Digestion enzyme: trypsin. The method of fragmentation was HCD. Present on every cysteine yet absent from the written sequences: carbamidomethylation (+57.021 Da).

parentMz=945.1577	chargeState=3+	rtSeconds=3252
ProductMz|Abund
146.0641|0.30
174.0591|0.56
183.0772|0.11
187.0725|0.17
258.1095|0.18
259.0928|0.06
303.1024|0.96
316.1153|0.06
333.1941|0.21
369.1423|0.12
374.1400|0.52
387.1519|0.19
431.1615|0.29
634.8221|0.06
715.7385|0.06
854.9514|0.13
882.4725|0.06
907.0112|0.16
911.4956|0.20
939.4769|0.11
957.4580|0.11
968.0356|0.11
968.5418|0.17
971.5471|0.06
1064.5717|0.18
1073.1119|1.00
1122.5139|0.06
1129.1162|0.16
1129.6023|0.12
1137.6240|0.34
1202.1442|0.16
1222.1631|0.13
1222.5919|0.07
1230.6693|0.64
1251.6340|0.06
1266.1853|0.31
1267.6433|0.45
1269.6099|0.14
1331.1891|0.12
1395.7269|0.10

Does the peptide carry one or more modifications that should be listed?
Yes. Present: acetylation on the N-terminus.

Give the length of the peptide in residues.
A total of 24 residues.

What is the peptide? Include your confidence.
(+42.01)-MEAGEEPLLLAELKPGRPHQFDWK
Reliability: 99%

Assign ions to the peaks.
[(333.1941, "y2"), (957.4580, "y7"), (1267.6433, "y10"), (1395.7269, "y11"), (854.9514, "y14(2+)"), (911.4956, "y15(2+)"), (968.0356, "y16(2+)"), (1073.1119, "y18(2+)"), (1137.6240, "y19(2+)"), (1202.1442, "y20(2+)"), (1230.6693, "y21(2+)"), (1266.1853, "y22(2+)"), (174.0591, "b1"), (303.1024, "b2"), (374.1400, "b3"), (431.1615, "b4"), (1129.1162, "y19-17(2+)"), (1222.1631, "y21-17(2+)"), (146.0641, "a1"), (939.4769, "precursor-17(3+)"), (187.0725, "internal-GE"), (258.1095, "internal-EAG"), (259.0928, "internal-EE"), (316.1153, "internal-GEE"), (387.1519, "internal-EAGE"), (968.5418, "y16(2+) iso1")]